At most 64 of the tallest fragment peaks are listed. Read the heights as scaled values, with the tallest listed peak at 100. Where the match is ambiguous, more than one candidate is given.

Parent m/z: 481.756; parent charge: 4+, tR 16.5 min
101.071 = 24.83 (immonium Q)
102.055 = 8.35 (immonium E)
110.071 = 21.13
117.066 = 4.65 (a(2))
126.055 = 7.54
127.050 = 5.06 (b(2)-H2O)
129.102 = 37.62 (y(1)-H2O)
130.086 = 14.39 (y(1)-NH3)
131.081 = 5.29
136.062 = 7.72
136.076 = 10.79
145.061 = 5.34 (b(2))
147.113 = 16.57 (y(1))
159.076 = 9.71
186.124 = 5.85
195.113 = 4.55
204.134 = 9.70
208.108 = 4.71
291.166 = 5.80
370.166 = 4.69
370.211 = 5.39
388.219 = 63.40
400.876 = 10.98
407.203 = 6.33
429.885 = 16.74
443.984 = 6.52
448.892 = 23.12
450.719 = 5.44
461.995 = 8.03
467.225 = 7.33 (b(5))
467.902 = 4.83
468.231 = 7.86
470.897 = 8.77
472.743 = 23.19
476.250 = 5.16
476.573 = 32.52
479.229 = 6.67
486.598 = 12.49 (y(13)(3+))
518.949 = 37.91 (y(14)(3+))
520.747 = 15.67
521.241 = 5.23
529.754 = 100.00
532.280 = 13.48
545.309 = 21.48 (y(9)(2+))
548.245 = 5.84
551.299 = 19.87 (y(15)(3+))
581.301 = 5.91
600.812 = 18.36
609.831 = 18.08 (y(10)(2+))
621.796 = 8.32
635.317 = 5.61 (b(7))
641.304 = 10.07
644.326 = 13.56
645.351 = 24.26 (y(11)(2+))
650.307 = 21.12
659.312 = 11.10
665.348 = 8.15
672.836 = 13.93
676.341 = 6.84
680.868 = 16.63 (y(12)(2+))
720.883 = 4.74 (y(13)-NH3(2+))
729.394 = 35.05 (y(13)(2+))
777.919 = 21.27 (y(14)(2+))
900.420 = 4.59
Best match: GSQPPPAAESQSSLRRQK, 0.99
Modifications: none; Monoisotopic mass: 1922.9922 Da; Share of listed intensity explained: 36%; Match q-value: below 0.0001; Protein's organism: Homo sapiens; Precursor neutral mass: 1922.995 Da; Residues the ladder does not order: G1-S2, S10-Q17

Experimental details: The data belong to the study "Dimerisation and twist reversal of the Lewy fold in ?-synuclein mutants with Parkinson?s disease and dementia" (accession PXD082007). Sample species: Homo sapiens. The sample: material: brain; extract: sarkosyl-insoluble fraction; clinical group: Parkinson's disease; method: label-free LC-MS/MS, Q Exactive Plus. Enzyme used for proteolysis: trypsin. Fragmentation by HCD.